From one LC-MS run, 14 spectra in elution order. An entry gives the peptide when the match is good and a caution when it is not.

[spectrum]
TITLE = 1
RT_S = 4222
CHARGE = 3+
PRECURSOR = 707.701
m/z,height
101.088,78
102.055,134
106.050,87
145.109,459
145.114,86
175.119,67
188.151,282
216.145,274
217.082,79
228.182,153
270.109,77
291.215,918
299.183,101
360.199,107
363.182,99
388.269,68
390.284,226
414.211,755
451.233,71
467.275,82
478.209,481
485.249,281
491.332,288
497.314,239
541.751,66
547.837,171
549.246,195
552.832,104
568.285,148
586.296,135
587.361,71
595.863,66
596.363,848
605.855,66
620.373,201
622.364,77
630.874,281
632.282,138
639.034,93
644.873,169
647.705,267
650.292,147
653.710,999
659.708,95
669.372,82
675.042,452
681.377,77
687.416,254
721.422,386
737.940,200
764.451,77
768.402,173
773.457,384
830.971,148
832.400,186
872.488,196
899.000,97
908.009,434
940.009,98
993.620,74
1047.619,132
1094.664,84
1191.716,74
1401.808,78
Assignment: [iTRAQ4plex]-AM[Oxidation]DATLS[Phospho]PTK[iTRAQ4plex]TETVK[iTRAQ4plex] (confident, 99%)
PTMs: an iTRAQ 4-plex tag on the N-terminus, oxidation on M2, phosphorylation on S7, an iTRAQ 4-plex tag on K10 and an iTRAQ 4-plex tag on K15; Protein's organism: Mus musculus
Fragment ions: {"y1": 291.215, "y2": 390.284, "y3": 491.332, "y4": 620.373, "y5": 721.422, "y6": 993.620, "y6++": 497.314, "y7": 1094.664, "y7++": 547.837, "y8": 1191.716, "y8++": 596.363, "b1": 216.145, "b2": 363.182, "b3": 478.209, "b4": 549.246, "b5": 650.292, "y8-H2O++": 587.361, "y9-H3PO4++": 630.874, "y10-H3PO4++": 687.416, "y11-H3PO4++": 737.940, "y12-H3PO4++": 773.457, "y13-H3PO4++": 830.971, "b2-CH4SO": 299.183, "b3-CH4SO": 414.211, "b4-CH4SO": 485.249, "b5-CH4SO": 586.296, "b5-H2O": 632.282, "b7-H3PO4": 832.400, "a1": 188.151, "precursor-H3PO4+++": 675.042, "imm. E": 102.055, "tag ion": 145.109}

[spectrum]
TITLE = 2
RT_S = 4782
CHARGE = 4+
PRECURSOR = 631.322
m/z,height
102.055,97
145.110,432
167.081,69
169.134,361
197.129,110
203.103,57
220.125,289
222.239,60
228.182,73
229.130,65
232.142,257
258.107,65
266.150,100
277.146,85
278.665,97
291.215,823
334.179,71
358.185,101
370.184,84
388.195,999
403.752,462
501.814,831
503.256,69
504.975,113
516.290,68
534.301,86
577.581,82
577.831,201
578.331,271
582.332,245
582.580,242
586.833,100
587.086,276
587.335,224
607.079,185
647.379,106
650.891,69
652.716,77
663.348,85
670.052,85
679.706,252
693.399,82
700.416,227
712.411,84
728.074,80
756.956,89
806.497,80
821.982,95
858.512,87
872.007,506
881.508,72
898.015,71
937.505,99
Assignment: [iTRAQ4plex]-SSS[Phospho]PVTELTARS[Phospho]PVK[iTRAQ4plex]QDK[iTRAQ4plex] (leaning, 75%) / [iTRAQ4plex]-SS[Phospho]SPVTELTARS[Phospho]PVK[iTRAQ4plex]QDK[iTRAQ4plex] (doubtful, 15%)
Protein's organism: Mus musculus
Fragment ions, taking the likeliest candidate: {"y1": 291.215, "y3": 534.301, "y4": 806.497, "y4++": 403.752, "y6++": 501.814, "y15+++": 679.706, "b1": 232.142, "y3-H2O": 516.290, "y10-H3PO4++": 700.416, "y11-H3PO4++": 756.956, "y13-H3PO4++": 872.007, "b3-H3PO4": 388.195, "internal PV-CO": 169.134, "internal PV": 197.129, "internal PVK[iTRAQ4plex]QD": 712.411, "imm. E": 102.055, "tag ion": 145.110}

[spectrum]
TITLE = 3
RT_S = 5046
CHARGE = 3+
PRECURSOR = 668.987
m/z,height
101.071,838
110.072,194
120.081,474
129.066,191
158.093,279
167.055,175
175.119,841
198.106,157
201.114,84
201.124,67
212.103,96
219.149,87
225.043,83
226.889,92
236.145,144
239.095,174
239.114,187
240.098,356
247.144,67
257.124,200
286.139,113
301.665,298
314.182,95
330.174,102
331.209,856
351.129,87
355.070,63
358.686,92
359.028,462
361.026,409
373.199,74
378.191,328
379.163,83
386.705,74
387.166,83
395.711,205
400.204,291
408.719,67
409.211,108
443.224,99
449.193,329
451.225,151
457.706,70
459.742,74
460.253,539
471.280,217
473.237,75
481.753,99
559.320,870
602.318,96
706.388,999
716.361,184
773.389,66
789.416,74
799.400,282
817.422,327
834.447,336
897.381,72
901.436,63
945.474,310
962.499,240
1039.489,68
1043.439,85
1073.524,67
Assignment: [iTRAQ4plex]-RTS[Phospho]MGGTQQQFVEGVR (leaning, 75%) / [iTRAQ4plex]-RT[Phospho]SMGGTQQQFVEGVR (doubtful, 25%)
Protein's organism: Mus musculus
Fragment ions, taking the likeliest candidate: {"y1": 175.119, "y3": 331.209, "y4": 460.253, "y5": 559.320, "y6": 706.388, "y7": 834.447, "y8": 962.499, "y8++": 481.753, "b5++": 379.163, "b8": 1043.439, "y1-NH3": 158.093, "y3-NH3": 314.182, "y4-NH3": 443.224, "y7-H2O++": 408.719, "b3-H3PO4": 471.280, "b3-H3PO4++": 236.145, "b4-H3PO4": 602.318, "b4-H3PO4++": 301.665, "b5-H3PO4++": 330.174, "b6-H3PO4": 716.361, "b6-H3PO4++": 358.686, "b7-H2O": 897.381, "b7-H3PO4++": 409.211, "b7-H2O++": 449.193, "b8-H3PO4": 945.474, "b8-H3PO4++": 473.237, "b9-H3PO4": 1073.524, "internal FV-CO": 219.149, "internal FV": 247.144, "internal QQ": 257.124, "internal VEG": 286.139, "imm. Q": 101.071, "imm. F": 120.081}

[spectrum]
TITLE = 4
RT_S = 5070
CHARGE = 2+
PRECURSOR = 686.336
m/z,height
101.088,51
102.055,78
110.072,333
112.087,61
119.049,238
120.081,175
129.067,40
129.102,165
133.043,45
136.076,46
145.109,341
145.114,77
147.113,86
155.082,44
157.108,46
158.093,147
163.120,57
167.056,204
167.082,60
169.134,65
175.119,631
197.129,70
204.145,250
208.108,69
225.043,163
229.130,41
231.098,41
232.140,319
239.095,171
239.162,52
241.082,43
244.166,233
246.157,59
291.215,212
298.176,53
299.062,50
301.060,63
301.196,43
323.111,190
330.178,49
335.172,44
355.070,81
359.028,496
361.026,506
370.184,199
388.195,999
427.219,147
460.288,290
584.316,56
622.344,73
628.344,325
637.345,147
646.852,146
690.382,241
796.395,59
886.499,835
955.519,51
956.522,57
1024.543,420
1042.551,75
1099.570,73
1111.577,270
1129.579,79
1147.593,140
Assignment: [iTRAQ4plex]-SSS[Phospho]PVTELTAR (fairly confident, 95%) / [iTRAQ4plex]-SS[Phospho]SPVTELTAR (doubtful, 5%)
PTMs: an iTRAQ 4-plex tag on the N-terminus and phosphorylation on S3; Protein's organism: Mus musculus
Fragment ions, taking the likeliest candidate: {"y1": 175.119, "y2": 246.157, "y4": 460.288, "y6": 690.382, "y8": 886.499, "b1": 232.140, "y1-H2O": 157.108, "y1-NH3": 158.093, "y2-NH3": 229.130, "y3-NH3": 330.178, "y9-H3PO4": 955.519, "y10-H3PO4": 1042.551, "b3-H3PO4": 388.195, "b5-H3PO4": 584.316, "b10-H3PO4": 1099.570, "a1": 204.145, "precursor-H3PO4++": 637.345, "internal PVT": 298.176, "internal PVTE": 427.219, "imm. E": 102.055, "imm. R-NH3": 112.087, "tag ion": 145.109, "y9-H3PO4 iso1": 956.522}

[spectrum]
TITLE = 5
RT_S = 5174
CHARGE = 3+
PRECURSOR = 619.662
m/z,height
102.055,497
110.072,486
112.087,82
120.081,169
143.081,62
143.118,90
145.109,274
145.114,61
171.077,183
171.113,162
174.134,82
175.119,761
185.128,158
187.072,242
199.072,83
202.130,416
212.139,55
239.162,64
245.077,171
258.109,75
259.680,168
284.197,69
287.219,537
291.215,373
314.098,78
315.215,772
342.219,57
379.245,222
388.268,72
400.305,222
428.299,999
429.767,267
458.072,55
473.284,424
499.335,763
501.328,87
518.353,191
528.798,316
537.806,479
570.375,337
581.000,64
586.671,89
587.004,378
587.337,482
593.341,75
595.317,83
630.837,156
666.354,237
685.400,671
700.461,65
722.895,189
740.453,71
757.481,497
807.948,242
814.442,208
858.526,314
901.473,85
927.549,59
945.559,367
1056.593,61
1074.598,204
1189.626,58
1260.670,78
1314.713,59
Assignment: [iTRAQ4plex]-GILAADESTGS[Phospho]IAK[iTRAQ4plex]R (confident, 99%)
PTMs: an iTRAQ 4-plex tag on the N-terminus, phosphorylation on S11 and an iTRAQ 4-plex tag on K14
Fragment ions: {"y1": 175.119, "y3": 518.353, "y3++": 259.680, "b1": 202.130, "b2": 315.215, "b3": 428.299, "b4": 499.335, "b5": 570.375, "b6": 685.400, "b7": 814.442, "b8": 901.473, "y3-NH3": 501.328, "y5-H3PO4": 700.461, "y6-H3PO4": 757.481, "y6-H3PO4++": 379.245, "y7-H3PO4": 858.526, "y7-H3PO4++": 429.767, "y8-H3PO4": 945.559, "y8-H3PO4++": 473.284, "y9-H3PO4": 1074.598, "y9-H3PO4++": 537.806, "y10-H3PO4": 1189.626, "y10-H3PO4++": 595.317, "y11-H3PO4": 1260.670, "y11-H3PO4++": 630.837, "y12-H3PO4++": 666.354, "y13-H3PO4++": 722.895, "a1": 174.134, "a2": 287.219, "a3": 400.305, "precursor-H3PO4+++": 587.004, "internal AA": 143.081, "internal LA": 185.128, "internal AD": 187.072, "internal DE": 245.077, "internal AAD": 258.109, "imm. E": 102.055, "imm. R-NH3": 112.087, "tag ion": 145.109, "precursor-H3PO4+++ iso1": 587.337}

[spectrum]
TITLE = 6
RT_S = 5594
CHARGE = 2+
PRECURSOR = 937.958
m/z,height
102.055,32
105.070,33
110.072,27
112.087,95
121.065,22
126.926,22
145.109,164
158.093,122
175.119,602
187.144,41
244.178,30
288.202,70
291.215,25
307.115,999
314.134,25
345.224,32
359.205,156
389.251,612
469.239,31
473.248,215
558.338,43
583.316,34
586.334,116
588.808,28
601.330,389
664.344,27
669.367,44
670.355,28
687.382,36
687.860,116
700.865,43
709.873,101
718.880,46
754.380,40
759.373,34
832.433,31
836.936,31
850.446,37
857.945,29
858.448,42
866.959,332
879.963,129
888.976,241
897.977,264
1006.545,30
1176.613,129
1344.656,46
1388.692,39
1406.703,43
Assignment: [iTRAQ4plex]-VDNLTYRTS[Phospho]PDTLR (confident, 99%)
PTMs: an iTRAQ 4-plex tag on the N-terminus and phosphorylation on S9; Protein's organism: Mus musculus
Fragment ions: {"y1": 175.119, "y2": 288.202, "y3": 389.251, "y5": 601.330, "b1": 244.178, "b2": 359.205, "b3": 473.248, "b4": 586.334, "b5": 687.382, "b6": 850.446, "b7": 1006.545, "y1-NH3": 158.093, "y5-H2O": 583.316, "y12-H3PO4++": 709.873, "b5-H2O": 669.367, "b5-NH3": 670.355, "b6-H2O": 832.433, "b9-H3PO4": 1176.613, "b9-H3PO4++": 588.808, "b11-H3PO4": 1388.692, "a4": 558.338, "precursor-H3PO4++": 888.976, "internal PDT": 314.134, "imm. R-NH3": 112.087, "tag ion": 145.109}

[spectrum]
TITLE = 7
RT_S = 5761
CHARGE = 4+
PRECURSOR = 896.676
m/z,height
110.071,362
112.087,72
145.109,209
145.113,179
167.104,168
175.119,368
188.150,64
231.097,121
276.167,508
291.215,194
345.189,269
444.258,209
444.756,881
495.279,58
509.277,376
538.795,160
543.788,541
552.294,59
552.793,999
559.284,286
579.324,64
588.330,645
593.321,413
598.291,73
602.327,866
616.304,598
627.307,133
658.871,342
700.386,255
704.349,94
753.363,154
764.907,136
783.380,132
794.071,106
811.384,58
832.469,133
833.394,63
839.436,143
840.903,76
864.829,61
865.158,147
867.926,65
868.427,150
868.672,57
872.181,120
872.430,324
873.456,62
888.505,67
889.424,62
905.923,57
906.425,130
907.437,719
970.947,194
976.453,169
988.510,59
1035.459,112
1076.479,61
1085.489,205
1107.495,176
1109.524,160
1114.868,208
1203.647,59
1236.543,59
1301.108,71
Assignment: [iTRAQ4plex]-AEVGK[iTRAQ4plex]DESVITEEMNGK[iTRAQ4plex]EMS[Phospho]PGHGPGETR (confident, 99%)
PTMs: an iTRAQ 4-plex tag on the N-terminus, an iTRAQ 4-plex tag on K5, an iTRAQ 4-plex tag on K17 and phosphorylation on S20; Protein's organism: Mus musculus
Fragment ions: {"y1": 175.119, "y2": 276.167, "y5": 559.284, "y6": 616.304, "y7": 753.363, "y9": 907.437, "b2": 345.189, "b3": 444.258, "b6": 888.505, "b6++": 444.756, "b7++": 509.277, "b8++": 552.793, "b9": 1203.647, "b9++": 602.327, "b10++": 658.871, "y6-H2O": 598.291, "y9-H2O": 889.424, "y10-H3PO4": 976.453, "y11-H3PO4": 1107.495, "y12-H3PO4": 1236.543, "y14-H3PO4++": 783.380, "y16-H3PO4++": 905.923, "y19-H3PO4++": 1085.489, "b8-H2O++": 543.788, "b9-H2O++": 593.321, "b11-H2O++": 700.386, "b12-H2O++": 764.907, "a1": 188.150, "precursor-H3PO4++++": 872.181, "internal TE": 231.097, "imm. H": 110.071, "imm. R-NH3": 112.087, "tag ion": 145.109, "precursor-H3PO4++++ iso1": 872.430}

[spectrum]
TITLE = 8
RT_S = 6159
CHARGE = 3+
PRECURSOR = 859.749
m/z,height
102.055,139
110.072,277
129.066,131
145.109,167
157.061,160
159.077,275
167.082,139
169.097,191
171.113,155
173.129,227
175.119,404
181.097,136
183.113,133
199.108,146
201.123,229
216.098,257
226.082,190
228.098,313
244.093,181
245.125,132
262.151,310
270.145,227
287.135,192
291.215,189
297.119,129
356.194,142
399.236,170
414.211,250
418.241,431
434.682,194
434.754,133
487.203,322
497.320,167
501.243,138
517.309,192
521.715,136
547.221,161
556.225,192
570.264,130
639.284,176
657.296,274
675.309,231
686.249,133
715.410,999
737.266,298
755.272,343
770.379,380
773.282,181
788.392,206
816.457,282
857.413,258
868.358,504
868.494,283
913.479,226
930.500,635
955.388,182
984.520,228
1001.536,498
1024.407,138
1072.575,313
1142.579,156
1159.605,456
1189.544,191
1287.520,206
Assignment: [iTRAQ4plex]-AES[Phospho]SSSISSSASLSAANTPTVGVSR (leaning, 80%) / [iTRAQ4plex]-AESS[Phospho]SSISSSASLSAANTPTVGVSR (doubtful, 5%)
Protein's organism: Mus musculus
Fragment ions, taking the likeliest candidate: {"y1": 175.119, "y2": 262.151, "y4": 418.241, "y5": 517.309, "y7": 715.410, "y8": 816.457, "y9": 930.500, "y10": 1001.536, "y11": 1072.575, "y12": 1159.605, "b5": 686.249, "b6": 773.282, "y2-NH3": 245.125, "y9-NH3": 913.479, "y10-NH3": 984.520, "y12-NH3": 1142.579, "b3-H3PO4": 414.211, "b4-H3PO4": 501.243, "b6-H3PO4": 675.309, "b6-H2O": 755.272, "b7-H3PO4": 788.392, "b7-H2O": 868.358, "b8-H2O": 955.388, "b12-H2O": 1287.520, "internal SA": 159.077, "internal TP-CO": 171.113, "internal SI-CO": 173.129, "internal TP-H2O": 181.097, "internal SI-H2O": 183.113, "internal TP": 199.108, "internal SI": 201.123, "internal NT": 216.098, "internal ANT": 287.135, "imm. E": 102.055, "tag ion": 145.109}

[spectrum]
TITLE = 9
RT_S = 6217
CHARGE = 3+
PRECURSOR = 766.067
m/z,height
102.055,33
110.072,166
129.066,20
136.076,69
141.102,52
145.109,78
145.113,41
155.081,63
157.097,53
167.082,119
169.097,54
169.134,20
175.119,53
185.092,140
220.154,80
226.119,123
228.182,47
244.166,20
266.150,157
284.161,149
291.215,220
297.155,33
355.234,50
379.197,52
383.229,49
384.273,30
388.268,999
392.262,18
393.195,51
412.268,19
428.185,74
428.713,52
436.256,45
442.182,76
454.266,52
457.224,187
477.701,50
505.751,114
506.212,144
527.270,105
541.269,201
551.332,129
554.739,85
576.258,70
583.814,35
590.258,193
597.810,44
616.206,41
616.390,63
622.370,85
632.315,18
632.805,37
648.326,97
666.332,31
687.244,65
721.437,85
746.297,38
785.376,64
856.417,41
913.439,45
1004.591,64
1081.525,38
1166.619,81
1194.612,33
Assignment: [iTRAQ4plex]-RYS[Phospho]DHAGPAIPSVVAYPK[iTRAQ4plex] (confident, 99%)
PTMs: an iTRAQ 4-plex tag on the N-terminus, phosphorylation on S3 and an iTRAQ 4-plex tag on K18; Protein's organism: Mus musculus
Fragment ions: {"y1": 291.215, "y2": 388.268, "y3": 551.332, "y4": 622.370, "y5": 721.437, "y8": 1004.591, "b4": 746.297, "b5++": 442.182, "b6++": 477.701, "b7++": 506.212, "b8++": 554.739, "b9++": 590.258, "b4-H3PO4": 648.326, "b5-H3PO4": 785.376, "b5-H3PO4++": 393.195, "b6-H3PO4": 856.417, "b6-H3PO4++": 428.713, "b7-H3PO4": 913.439, "b7-H3PO4++": 457.224, "b8-H3PO4++": 505.751, "b9-H3PO4": 1081.525, "b9-H3PO4++": 541.269, "b10-H3PO4": 1194.612, "b10-H3PO4++": 597.810, "internal AG": 129.066, "internal PA-CO": 141.102, "internal GP": 155.081, "internal PS-CO": 157.097, "internal PS-H2O": 167.082, "internal PA": 169.097, "internal PS": 185.092, "internal AGP": 226.119, "internal PSV-H2O": 266.150, "internal PSV": 284.161, "internal AGPA": 297.155, "internal PSVV": 383.229, "internal PSVVA": 454.266, "imm. H": 110.072, "imm. Y": 136.076, "tag ion": 145.109}

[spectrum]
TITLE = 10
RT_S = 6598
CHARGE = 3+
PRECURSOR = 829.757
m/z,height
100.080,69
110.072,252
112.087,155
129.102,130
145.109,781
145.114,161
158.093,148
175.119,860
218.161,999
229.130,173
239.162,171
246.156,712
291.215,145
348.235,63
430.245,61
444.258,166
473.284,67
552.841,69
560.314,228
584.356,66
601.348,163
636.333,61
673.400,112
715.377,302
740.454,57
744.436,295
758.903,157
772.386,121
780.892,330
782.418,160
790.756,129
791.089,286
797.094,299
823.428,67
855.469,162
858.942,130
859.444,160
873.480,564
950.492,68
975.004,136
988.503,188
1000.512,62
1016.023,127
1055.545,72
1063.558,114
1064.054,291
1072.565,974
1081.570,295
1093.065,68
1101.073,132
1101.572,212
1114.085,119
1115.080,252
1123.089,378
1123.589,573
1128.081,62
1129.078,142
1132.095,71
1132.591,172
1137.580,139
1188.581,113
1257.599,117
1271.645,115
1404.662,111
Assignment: [iTRAQ4plex]-TPVK[iTRAQ4plex]DRFS[Phospho]AEDEALSNIAR (fairly confident, 95%)
PTMs: an iTRAQ 4-plex tag on the N-terminus, an iTRAQ 4-plex tag on K4 and phosphorylation on S8; Protein's organism: Mus musculus
Fragment ions: {"y1": 175.119, "y4": 473.284, "y5": 560.314, "y6": 673.400, "y7": 744.436, "y8": 873.480, "y9": 988.503, "y11": 1188.581, "b1": 246.156, "y1-NH3": 158.093, "y2-NH3": 229.130, "y8-H2O": 855.469, "y12-H3PO4": 1257.599, "y13-H3PO4": 1404.662, "y14-H3PO4++": 780.892, "b8-H3PO4++": 601.348, "b11-H3PO4++": 758.903, "b12-H3PO4++": 823.428, "b13-H3PO4++": 858.942, "b16-H3PO4++": 1016.023, "b17-H3PO4++": 1072.565, "a1": 218.161, "precursor-H3PO4+++": 797.094, "internal PVK[iTRAQ4plex]D": 584.356, "internal PVK[iTRAQ4plex]DR": 740.454, "imm. R-NH3": 112.087, "tag ion": 145.109, "b13-H3PO4++ iso1": 859.444}

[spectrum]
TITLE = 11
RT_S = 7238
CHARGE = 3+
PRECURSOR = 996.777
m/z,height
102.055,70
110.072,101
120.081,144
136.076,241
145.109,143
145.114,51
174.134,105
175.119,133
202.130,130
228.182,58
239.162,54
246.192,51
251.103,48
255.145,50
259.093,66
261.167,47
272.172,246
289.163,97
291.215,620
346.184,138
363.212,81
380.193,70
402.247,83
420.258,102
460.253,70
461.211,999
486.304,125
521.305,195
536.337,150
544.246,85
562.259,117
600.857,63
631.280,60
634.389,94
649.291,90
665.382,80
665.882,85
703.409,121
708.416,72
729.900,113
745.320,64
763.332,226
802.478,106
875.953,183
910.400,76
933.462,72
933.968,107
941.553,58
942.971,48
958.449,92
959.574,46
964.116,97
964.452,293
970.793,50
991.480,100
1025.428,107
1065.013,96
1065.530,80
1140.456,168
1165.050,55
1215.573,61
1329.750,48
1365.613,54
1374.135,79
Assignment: [iTRAQ4plex]-GSGDTSNFDDYEEEEIRVS[Phospho]ITEK[iTRAQ4plex] (confident, 99%)
PTMs: an iTRAQ 4-plex tag on the N-terminus, phosphorylation on S19 and an iTRAQ 4-plex tag on K23; Protein's organism: Mus musculus
Fragment ions: {"y1": 291.215, "y2": 420.258, "y3": 521.305, "y4": 634.389, "b1": 202.130, "b2": 289.163, "b3": 346.184, "b4": 461.211, "b5": 562.259, "b6": 649.291, "b7": 763.332, "b8": 910.400, "b9": 1025.428, "b10": 1140.456, "y2-H2O": 402.247, "y5-H3PO4": 703.409, "y6-H3PO4": 802.478, "y8-H3PO4++": 536.337, "y9-H3PO4++": 600.857, "y10-H3PO4": 1329.750, "y10-H3PO4++": 665.382, "y11-H3PO4++": 729.900, "y13-H3PO4++": 875.953, "y14-H3PO4++": 933.462, "y18-H3PO4++": 1165.050, "y19-H3PO4++": 1215.573, "b5-H2O": 544.246, "b6-H2O": 631.280, "b7-H2O": 745.320, "a1": 174.134, "a2": 261.167, "precursor-H3PO4+++": 964.116, "internal EE": 259.093, "imm. E": 102.055, "imm. F": 120.081, "imm. Y": 136.076, "tag ion": 145.109, "y10-H3PO4++ iso1": 665.882, "y14-H3PO4++ iso1": 933.968, "precursor-H3PO4+++ iso1": 964.452}

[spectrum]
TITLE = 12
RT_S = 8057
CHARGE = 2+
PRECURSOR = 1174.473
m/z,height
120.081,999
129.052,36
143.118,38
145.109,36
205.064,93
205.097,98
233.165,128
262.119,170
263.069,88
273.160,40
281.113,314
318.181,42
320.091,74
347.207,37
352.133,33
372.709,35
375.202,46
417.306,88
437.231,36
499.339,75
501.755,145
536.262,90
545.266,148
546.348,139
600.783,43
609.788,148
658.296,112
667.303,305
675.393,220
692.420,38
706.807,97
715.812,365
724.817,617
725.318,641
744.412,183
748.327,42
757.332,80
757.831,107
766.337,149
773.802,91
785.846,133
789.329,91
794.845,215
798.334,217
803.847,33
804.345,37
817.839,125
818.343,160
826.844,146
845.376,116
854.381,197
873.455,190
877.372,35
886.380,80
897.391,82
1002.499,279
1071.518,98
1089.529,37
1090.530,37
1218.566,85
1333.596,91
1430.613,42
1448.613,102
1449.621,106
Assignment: [iTRAQ4plex]-K[iTRAQ4plex]EES[Phospho]EESEDDM[Oxidation]GFGLFD (confident, 99%)
PTMs: an iTRAQ 4-plex tag on the N-terminus, an iTRAQ 4-plex tag on K1, phosphorylation on S4 and oxidation on M11; Protein's organism: Mus musculus
Fragment ions: {"y2": 281.113, "b1": 417.306, "b2": 546.348, "b3": 675.393, "b10++": 773.802, "b4-H3PO4": 744.412, "b5-H3PO4": 873.455, "b6-H3PO4": 1002.499, "b7-H3PO4": 1089.529, "b8-H3PO4": 1218.566, "b8-H3PO4++": 609.788, "b9-H3PO4": 1333.596, "b9-H3PO4++": 667.303, "b10-H3PO4": 1448.613, "b10-H3PO4++": 724.817, "b11-H3PO4++": 798.334, "b12-H3PO4++": 826.844, "internal M[Oxidation]G": 205.064, "internal GF": 205.097, "internal GFG": 262.119, "internal DM[Oxidation]": 263.069, "internal FGL": 318.181, "internal DM[Oxidation]G": 320.091, "internal M[Oxidation]GF": 352.133, "internal GFGL": 375.202, "imm. F": 120.081, "tag ion": 145.109, "b10-H3PO4++ iso1": 725.318, "b7-H3PO4 iso1": 1090.530, "b10-H3PO4 iso1": 1449.621}

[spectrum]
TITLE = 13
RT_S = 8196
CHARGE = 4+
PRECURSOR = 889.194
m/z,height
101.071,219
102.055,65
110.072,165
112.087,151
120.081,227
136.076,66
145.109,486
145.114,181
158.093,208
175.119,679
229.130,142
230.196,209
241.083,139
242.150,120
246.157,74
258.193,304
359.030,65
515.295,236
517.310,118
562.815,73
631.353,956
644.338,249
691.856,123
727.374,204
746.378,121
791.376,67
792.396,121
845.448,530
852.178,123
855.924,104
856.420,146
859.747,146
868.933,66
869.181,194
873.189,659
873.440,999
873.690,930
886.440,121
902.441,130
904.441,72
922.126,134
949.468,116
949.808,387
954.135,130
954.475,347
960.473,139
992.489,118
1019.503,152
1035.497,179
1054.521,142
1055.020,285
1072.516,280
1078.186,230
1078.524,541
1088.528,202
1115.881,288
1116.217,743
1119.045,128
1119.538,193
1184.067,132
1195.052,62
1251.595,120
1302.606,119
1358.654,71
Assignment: [iTRAQ4plex]-LQEEM[Oxidation]LQREEAESTLQSFRQDVDNASLAR (confident, 99%)
PTMs: an iTRAQ 4-plex tag on the N-terminus and oxidation on M5; Protein's organism: Mus musculus
Fragment ions: {"y1": 175.119, "y2": 246.157, "y5": 517.310, "y6": 631.353, "y7": 746.378, "y8": 845.448, "y9": 960.473, "y10": 1088.528, "y17++": 954.475, "y19++": 1054.521, "y20++": 1119.045, "b1": 258.193, "b3": 515.295, "b4": 644.338, "b5": 791.376, "y1-NH3": 158.093, "y2-NH3": 229.130, "b5-CH4SO": 727.374, "b6-H2O": 886.440, "a1": 230.196, "precursor-CH4SO++++": 873.189, "imm. Q": 101.071, "imm. E": 102.055, "imm. R-NH3": 112.087, "imm. F": 120.081, "tag ion": 145.109, "precursor-CH4SO++++ iso1": 873.440, "precursor-CH4SO++++ iso2": 873.690, "y19++ iso1": 1055.020, "y20++ iso1": 1119.538}

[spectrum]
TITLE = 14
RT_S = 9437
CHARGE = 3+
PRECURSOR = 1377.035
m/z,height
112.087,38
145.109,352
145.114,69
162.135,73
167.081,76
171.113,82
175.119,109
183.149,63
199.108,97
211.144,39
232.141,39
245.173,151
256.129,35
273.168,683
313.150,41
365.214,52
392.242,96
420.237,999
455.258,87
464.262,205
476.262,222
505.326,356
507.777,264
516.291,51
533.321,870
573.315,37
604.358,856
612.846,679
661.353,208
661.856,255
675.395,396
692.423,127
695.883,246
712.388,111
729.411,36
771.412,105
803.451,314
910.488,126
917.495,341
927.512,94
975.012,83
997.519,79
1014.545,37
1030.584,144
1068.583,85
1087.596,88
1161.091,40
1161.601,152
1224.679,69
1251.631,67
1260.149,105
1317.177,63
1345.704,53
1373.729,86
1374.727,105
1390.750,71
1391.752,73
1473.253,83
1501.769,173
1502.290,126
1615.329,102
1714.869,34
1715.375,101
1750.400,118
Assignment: [iTRAQ4plex]-QFIAAQNLGPASGLPTPTSSPSSSSLPS[Phospho]PLSPTPRPFGR (fairly confident, 95%)
PTMs: an iTRAQ 4-plex tag on the N-terminus and phosphorylation on S28; Protein's organism: Mus musculus
Fragment ions: {"y1": 175.119, "y2": 232.141, "y4": 476.262, "y6": 729.411, "y6++": 365.214, "y8": 927.512, "y8++": 464.262, "y9": 1014.545, "y9++": 507.777, "y11": 1224.679, "y11++": 612.846, "b1": 273.168, "b2": 420.237, "b3": 533.321, "b4": 604.358, "b5": 675.395, "b6": 803.451, "b7": 917.495, "b8": 1030.584, "b9": 1087.596, "y6-NH3": 712.388, "y8-NH3": 910.488, "y8-H2O++": 455.258, "y9-NH3": 997.519, "y13-H3PO4": 1390.750, "y13-H3PO4++": 695.883, "y19-H3PO4++": 975.012, "y23-H3PO4++": 1161.091, "y25-H3PO4++": 1260.149, "b3-NH3": 516.291, "a1": 245.173, "a2": 392.242, "a3": 505.326, "internal LG": 171.113, "internal LP-CO": 183.149, "internal PT": 199.108, "internal LP": 211.144, "internal PAS": 256.129, "internal GPAS": 313.150, "imm. R-NH3": 112.087, "tag ion": 145.109, "y13-H3PO4 iso1": 1391.752}

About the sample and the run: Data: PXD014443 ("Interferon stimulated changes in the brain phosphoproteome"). Sample: Mus musculus. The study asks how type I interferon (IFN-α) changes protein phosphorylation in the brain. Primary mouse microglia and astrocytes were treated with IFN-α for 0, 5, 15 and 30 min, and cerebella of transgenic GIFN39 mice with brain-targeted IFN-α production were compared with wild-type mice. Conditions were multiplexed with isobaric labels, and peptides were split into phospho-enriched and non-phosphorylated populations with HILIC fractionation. Sample details: material: primary astrocytes; extract: singly phosphorylated peptides; fraction: 2. Proteolysis was carried out with trypsin. Measurements were performed with Q Exactive as the instrument.